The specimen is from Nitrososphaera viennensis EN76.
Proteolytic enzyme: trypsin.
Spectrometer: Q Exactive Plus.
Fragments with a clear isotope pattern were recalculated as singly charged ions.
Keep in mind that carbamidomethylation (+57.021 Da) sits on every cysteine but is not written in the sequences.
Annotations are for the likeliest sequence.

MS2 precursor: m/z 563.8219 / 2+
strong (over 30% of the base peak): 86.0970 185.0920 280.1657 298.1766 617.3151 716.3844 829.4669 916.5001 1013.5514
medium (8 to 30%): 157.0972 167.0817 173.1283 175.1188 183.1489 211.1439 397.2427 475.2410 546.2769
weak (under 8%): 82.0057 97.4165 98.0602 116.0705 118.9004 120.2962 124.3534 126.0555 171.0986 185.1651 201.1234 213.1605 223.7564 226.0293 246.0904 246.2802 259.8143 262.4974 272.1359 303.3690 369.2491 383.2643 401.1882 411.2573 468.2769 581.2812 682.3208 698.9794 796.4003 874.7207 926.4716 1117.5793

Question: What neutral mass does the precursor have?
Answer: First m/z − 1.00728, then × 2: 1125.629 Da.

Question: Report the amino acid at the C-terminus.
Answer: R, that is, arginine.

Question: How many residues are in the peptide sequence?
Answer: A total of 10 residues.

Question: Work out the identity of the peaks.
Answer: 175.1188 y1, 475.2410 y3, 546.2769 y4, 617.3151 y5, 716.3844 y6, 829.4669 y7, 916.5001 y8, 1013.5514 y9, 211.1439 b2, 298.1766 b3, 411.2573 b4, 272.1359 y2-17, 280.1657 b3-18, 183.1489 a2, 383.2643 a4, 157.0972 int. PS-28, 167.0817 int. PS-18, 173.1283 int. SI-28, 185.0920 int. PS, 185.1651 int. IV-28, 201.1234 int. SI, 213.1605 int. IV, 397.2427 int. PSIV, 86.0970 imm L/I

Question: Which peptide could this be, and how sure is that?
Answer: IPSIVAAWNR
Assignment confidence: secure, 99%

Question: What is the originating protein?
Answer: Citrate synthase (gltA, A0A060HJQ2), residues 129 to 138.

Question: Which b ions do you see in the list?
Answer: b2, b3 and b4.